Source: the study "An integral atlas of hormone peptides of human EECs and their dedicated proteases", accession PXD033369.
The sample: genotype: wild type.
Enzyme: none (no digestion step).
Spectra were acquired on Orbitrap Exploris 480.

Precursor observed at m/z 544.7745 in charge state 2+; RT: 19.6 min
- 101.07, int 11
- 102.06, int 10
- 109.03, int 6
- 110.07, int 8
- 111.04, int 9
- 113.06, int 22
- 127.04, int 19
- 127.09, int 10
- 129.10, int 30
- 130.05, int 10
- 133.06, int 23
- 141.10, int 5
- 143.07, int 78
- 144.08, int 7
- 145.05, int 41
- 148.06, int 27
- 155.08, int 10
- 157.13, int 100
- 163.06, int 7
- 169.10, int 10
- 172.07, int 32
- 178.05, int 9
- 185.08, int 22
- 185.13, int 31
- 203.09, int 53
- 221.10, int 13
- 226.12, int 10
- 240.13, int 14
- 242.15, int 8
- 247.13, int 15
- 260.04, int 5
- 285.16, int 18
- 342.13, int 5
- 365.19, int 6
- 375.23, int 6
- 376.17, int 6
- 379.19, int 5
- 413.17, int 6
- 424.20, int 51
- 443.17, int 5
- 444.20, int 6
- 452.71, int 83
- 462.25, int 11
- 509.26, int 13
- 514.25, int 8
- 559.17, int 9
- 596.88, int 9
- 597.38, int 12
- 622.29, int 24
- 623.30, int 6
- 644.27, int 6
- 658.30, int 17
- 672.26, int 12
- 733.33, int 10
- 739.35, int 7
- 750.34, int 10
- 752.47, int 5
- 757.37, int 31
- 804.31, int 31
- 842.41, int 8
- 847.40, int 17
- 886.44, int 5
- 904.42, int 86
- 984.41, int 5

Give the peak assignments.
157.13 a2, 904.42 y8, 452.71 y8++, 424.20 y7++, 185.13 b2, 148.06 y1, 622.29 y5, 847.40 y7, 247.13 y2, 509.26 y9++, 462.25 y4, 101.07 Imm-Q, 750.34 y6, 102.06 Imm-E, 130.05 y1-H2O, 226.12 PQ internal, 155.08 GP internal, 733.33 y6-NH3, 127.09 GP-CO internal, 242.15 b3, 842.41 b8, 375.23 y3, 376.17 C[+57.0215]SK internal, 444.20 y8-NH3++, 443.17 GPQC[+57.0215] internal

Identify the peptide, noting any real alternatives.
AIGPQC[+57.0215]SKVE
Posterior probability: 0.99

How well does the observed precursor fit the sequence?
The deviation from the calculated m/z of 544.7739 is +1.1 ppm.